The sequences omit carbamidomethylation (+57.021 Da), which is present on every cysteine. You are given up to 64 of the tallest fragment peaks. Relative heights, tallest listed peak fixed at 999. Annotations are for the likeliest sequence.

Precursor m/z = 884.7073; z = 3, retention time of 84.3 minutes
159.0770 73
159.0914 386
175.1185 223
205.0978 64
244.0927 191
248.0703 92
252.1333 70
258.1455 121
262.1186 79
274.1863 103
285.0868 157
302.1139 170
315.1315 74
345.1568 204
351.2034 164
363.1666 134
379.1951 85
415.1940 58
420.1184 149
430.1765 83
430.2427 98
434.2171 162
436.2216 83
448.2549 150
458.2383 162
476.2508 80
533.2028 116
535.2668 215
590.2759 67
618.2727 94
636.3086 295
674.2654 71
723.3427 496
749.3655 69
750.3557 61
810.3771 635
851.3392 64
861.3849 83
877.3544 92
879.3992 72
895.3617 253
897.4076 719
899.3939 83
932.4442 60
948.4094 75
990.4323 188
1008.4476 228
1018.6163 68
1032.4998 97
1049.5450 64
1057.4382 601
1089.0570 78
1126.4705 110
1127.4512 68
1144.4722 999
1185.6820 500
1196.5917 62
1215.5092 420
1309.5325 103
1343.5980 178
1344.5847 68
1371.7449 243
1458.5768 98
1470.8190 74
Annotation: 175.1185: y1 | 274.1863: y2 | 434.2171: y3 | 535.2668: y4 | 636.3086: y5 | 723.3427: y6 | 810.3771: y7 | 897.4076: y8 | 1057.4382: y9 | 1144.4722: y10 | 1215.5092: y11 | 1458.5768: y13 | 205.0978: b2 | 262.1186: b3 | 363.1666: b4 | 476.2508: b5 | 895.3617: b9 | 1008.4476: b10 | 1126.4705: y10-18 | 1127.4512: y10-17 | 345.1568: b4-18 | 458.2383: b5-18 | 618.2727: b6-18 | 877.3544: b9-18 | 990.4323: b10-18 | 448.2549: a5 | 159.0770: GT internal | 244.0927: DQ internal | 248.0703: CS internal | 302.1139: WD internal | 315.1315: DQA internal | 415.1940: DIW internal | 420.1184: CSGD internal | 159.0914: imm W
Putative IDs:
* FGGTICSGDIWDQASCSSSTTCVR (99%)
Modified residues: only the fixed ones; Theoretical neutral mass: 2651.1050 Da; Mass error: -1.9 ppm; Explained intensity: 71%; Bonds covered: 18 of 23

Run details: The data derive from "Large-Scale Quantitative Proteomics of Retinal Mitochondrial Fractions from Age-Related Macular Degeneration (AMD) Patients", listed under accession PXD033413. The specimen is from Homo sapiens. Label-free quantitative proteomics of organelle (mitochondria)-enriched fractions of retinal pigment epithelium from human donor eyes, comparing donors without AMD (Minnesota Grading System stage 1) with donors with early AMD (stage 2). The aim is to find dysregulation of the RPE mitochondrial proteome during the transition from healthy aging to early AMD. Sample details: material: retinal pigment epithelium, organelle-enriched fraction; clinical group: no AMD (Minnesota Grading System stage 1). For digestion, trypsin was used. Recorded on Orbitrap Fusion Lumos.